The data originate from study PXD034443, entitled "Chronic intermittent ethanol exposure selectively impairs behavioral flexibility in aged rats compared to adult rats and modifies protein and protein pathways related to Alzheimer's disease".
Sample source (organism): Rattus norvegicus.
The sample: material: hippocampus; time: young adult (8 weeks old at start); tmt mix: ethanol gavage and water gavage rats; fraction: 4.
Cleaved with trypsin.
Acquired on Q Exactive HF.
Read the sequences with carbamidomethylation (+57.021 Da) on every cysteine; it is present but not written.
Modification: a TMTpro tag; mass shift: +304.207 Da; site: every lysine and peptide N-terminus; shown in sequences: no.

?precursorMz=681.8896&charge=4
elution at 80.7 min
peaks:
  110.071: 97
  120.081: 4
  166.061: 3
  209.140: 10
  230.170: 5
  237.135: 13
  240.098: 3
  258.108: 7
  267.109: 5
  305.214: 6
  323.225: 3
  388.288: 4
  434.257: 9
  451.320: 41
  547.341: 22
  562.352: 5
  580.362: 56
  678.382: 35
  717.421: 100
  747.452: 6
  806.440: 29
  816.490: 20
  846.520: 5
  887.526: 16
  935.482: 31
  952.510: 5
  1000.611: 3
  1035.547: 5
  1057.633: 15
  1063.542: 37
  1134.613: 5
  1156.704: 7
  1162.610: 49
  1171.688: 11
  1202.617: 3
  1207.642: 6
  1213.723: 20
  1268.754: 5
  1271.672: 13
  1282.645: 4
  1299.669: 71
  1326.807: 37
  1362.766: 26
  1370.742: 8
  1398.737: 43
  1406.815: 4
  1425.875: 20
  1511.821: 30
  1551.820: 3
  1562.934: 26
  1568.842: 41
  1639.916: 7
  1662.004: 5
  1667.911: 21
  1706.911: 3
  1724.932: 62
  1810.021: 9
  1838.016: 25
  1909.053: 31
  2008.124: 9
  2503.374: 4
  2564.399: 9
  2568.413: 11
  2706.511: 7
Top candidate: ELMQEQVHVLGVGLAVHEK [99%]
Theoretical neutral mass: 2723.5290 Da
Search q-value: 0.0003
From protein: Dedicator of cyto-kinesis 3 (Dock3, F1M4N6)
Neutral mass: 2723.529 Da
Order not fixed by the main ion series: none
Labelled peaks: 451.320 y1, 580.362 y2, 717.421 y3, 816.490 y4, 887.526 y5, 1000.611 y6, 1057.633 y7, 1156.704 y8, 1213.723 y9, 1326.807 y10, 1425.875 y11, 1562.934 y12, 1662.004 y13, 434.257 b1, 547.341 b2, 678.382 b3, 806.440 b4, 935.482 b5, 1063.542 b6, 1162.610 b7, 1299.669 b8, 1398.737 b9, 1511.821 b10, 1568.842 b11, 1667.911 b12, 1724.932 b13, 1838.016 b14, 1909.053 b15, 2008.124 b16, 562.352 y2-H2O, 1282.645 b8-NH3, 1551.820 b11-NH3, 1706.911 b13-H2O, 1035.547 a6, 1134.613 a7, 1271.672 a8, 1370.742 a9, 1639.916 a12, 1810.021 a14, 1362.766 precursor^2, 209.140 VH-CO internal, 237.135 VH internal, 240.098 QE-H2O internal, 258.108 QE internal, 267.109 HE internal, 110.071 immonium H, 305.214 intact tag